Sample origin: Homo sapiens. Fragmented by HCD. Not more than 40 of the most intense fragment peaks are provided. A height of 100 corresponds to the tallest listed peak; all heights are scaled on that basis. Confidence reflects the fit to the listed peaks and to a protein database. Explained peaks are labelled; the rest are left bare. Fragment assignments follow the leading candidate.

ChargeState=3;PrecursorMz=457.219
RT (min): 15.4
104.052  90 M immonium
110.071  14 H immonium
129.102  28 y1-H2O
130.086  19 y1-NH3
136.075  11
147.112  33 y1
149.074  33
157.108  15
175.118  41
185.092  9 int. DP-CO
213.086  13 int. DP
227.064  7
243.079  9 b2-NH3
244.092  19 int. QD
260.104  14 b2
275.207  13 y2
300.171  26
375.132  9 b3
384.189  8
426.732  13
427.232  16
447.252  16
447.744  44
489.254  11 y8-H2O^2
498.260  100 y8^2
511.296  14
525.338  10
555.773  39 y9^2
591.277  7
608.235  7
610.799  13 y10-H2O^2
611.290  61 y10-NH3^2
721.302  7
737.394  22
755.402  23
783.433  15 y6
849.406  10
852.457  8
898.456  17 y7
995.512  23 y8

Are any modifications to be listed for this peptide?
No, nothing to report.

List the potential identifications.
MQDPDEEHLKK 0.99